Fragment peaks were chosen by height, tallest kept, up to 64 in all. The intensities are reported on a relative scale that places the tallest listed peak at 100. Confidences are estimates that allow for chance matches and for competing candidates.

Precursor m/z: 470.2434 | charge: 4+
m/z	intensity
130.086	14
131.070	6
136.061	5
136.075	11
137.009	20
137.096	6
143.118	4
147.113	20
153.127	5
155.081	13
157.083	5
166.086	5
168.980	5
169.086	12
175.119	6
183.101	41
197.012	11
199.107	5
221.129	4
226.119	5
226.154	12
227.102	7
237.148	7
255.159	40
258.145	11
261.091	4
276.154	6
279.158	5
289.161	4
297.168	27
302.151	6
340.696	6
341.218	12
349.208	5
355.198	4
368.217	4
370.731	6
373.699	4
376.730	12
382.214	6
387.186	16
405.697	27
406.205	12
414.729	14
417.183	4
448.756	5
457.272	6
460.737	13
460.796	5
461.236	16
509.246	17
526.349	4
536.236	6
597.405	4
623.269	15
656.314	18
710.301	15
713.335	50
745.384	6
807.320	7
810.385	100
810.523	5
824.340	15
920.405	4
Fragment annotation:
147.11  y1
276.15  y2
536.24  y4
623.27  y5
710.30  y6
824.34  y7
526.35  b4
349.21  b6(2+)
414.73  b7(2+)
130.09  y1-17
258.15  y2-18
387.19  y3-18
807.32  y7-17
920.41  y8-17
340.70  b6-17(2+)
341.22  int LLN
Possible sequences:
* RKLQGNMLLNSSMEEK (confidence 99%)
Modified residues: none
Molecular formula: C77H136N24O26S2
Monoisotopic mass: 1876.9499 Da
Neutral mass: 1876.944 Da
Residues whose order the peaks leave open: R1-Q4, G5-N6, M13-E14

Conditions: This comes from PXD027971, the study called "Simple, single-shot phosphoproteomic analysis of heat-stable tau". Organisms in this study: Macaca mulatta and Rattus norvegicus. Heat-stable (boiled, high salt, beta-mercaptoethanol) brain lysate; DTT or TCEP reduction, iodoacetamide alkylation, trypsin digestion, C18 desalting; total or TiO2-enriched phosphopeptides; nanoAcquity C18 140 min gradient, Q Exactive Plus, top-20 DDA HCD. The sample: material: dorsolateral prefrontal cortex; time: 28.6 years of age; age group: aged; extract: heat-stable fraction, total lysate (unenriched). Protein digestion was performed with trypsin.